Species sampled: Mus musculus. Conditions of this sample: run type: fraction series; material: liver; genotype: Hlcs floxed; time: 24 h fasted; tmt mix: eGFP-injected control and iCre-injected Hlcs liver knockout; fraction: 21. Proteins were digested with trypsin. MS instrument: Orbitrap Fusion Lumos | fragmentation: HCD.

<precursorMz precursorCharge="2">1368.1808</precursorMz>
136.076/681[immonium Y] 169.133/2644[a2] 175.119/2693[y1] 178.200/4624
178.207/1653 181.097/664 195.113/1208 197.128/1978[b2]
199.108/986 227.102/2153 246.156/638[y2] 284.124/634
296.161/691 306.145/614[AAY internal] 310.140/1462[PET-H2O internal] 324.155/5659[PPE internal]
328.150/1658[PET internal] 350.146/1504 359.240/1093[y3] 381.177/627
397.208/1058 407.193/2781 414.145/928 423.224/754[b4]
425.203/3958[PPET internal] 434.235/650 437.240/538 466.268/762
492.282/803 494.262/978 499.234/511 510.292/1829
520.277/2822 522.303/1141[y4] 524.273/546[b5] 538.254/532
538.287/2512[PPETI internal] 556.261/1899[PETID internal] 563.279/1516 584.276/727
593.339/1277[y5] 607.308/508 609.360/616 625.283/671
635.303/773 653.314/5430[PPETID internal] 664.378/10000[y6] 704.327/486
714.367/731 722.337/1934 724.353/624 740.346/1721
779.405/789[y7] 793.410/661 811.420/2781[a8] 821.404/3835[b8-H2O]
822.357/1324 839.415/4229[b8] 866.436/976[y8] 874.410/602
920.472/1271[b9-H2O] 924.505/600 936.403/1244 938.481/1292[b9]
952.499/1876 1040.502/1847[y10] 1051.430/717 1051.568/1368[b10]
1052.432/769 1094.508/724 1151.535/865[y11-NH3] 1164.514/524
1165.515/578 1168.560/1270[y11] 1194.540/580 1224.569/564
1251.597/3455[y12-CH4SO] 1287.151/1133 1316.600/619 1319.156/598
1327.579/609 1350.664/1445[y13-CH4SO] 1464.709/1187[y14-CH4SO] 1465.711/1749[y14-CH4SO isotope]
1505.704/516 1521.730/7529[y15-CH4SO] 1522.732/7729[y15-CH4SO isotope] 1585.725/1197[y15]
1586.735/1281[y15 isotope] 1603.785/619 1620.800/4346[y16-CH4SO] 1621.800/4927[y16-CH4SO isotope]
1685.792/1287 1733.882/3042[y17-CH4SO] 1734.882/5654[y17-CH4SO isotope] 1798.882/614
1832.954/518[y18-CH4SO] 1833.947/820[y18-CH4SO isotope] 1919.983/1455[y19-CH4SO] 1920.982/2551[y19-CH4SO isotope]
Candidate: VPPETIDSVIVGNVM(ox)QSSSDAAYLAR 99%
PTMs: oxidation on M15
Elemental formula: C117H191N31O42S
Calculated monoisotopic mass: 2734.3484 Da
Intensity explained: 67%
Bonds covered: 17 of 25
Species: Mus musculus
Measured neutral mass: 2734.347 Da